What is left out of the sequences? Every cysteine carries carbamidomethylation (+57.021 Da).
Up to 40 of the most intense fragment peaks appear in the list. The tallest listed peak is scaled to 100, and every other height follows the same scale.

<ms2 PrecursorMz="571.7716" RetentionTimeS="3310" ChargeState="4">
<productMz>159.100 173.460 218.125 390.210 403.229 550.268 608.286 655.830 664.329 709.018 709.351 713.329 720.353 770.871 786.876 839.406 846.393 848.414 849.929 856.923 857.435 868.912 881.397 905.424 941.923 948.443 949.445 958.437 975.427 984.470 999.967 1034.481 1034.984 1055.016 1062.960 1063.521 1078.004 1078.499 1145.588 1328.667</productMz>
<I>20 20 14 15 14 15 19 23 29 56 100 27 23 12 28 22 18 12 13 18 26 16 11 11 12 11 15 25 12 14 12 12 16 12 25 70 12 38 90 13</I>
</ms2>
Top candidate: LGTNM(+15.99)YSASRPVETHMSATSK, confident, 99%
Mods: oxidation on M5; Theoretical neutral mass: 2283.0624 Da; Mass error: -2.2 ppm; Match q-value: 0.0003; Taxon: Mus musculus; Measured neutral mass: 2283.057 Da; Residues the ladder does not order: L1-N4, S7-S9, R10-V12, M16-S17, A18-T19
Peak annotations:
218.125 z2
390.210 z4
403.229 c4
550.268 c5
608.286 z6
655.830 c12²⁺
664.329 z12²⁺
713.329 c6
720.353 c13²⁺
770.871 c14²⁺
786.876 z15²⁺
839.406 c15²⁺
846.393 z8
941.923 z17²⁺
948.443 c17²⁺
958.437 c9
975.427 z9
1034.481 c19²⁺
1034.984 c19²⁺ 13C
1078.004 c20²⁺
1328.667 z12+H

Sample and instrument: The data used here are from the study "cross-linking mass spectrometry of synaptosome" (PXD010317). organism=Mus musculus. Recorded for this sample: run type: fraction series; strain: C57BL/6; material: hippocampus; extract: synaptosome fraction; treatment: DSSO cross-linking; fraction: SCX fraction 17. Proteolytic enzyme: trypsin. For these measurements the instrument was LTQ Orbitrap Elite and fragmentation was done by ETD.